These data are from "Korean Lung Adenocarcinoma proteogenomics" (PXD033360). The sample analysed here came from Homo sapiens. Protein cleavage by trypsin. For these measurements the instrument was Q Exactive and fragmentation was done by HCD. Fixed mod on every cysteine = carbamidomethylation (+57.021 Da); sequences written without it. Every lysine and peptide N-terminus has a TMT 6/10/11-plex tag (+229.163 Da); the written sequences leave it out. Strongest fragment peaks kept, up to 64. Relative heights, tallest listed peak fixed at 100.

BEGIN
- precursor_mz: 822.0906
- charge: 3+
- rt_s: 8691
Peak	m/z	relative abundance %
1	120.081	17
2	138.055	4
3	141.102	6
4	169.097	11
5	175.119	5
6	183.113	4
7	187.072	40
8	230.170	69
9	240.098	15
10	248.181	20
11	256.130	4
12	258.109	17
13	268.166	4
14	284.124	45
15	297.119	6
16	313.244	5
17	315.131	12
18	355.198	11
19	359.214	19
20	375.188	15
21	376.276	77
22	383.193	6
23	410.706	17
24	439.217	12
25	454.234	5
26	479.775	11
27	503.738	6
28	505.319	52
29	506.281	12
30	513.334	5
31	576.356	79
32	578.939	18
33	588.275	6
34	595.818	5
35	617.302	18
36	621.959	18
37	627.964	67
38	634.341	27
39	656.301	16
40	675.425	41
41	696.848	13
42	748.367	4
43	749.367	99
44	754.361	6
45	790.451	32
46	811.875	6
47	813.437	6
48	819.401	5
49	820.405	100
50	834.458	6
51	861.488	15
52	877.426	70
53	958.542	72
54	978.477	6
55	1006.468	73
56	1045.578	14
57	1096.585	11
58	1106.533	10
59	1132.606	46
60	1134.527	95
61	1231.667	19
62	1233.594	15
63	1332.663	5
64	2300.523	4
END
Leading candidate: EFQDAGEQVVSSPADVAEK [firm]
Modifications: only the fixed ones
Theoretical neutral mass: 2463.2535 Da
Protein match: 3-hydroxyisobutyrate dehydrogenase, mitochondrial (HIBADH, P31937)
Measured neutral mass: 2463.250 Da
Residues whose order the peaks leave open: none
Fragment annotation:
- imm. F, 120.081
- int PA-28, 141.102
- int PA, 169.097
- int DA, 187.072
- intact tag, 230.170
- int EQ-18, 240.098
- int SPA, 256.130
- int EQ, 258.109
- int PAD, 284.124
- int QDA, 315.131
- b1, 359.214
- y1, 376.276
- int PADV, 383.193
- y7^2+, 479.775
- y2, 505.319
- b2, 506.281
- y3, 576.356
- b3, 634.341
- y4, 675.425
- b4, 749.367
- y5, 790.451
- b5, 820.405
- y6, 861.488
- b6, 877.426
- y7, 958.542
- a7, 978.477
- b7, 1006.468
- y8, 1045.578
- a8, 1106.533
- y9, 1132.606
- b8, 1134.527
- y10, 1231.667
- b9, 1233.594
- b10, 1332.663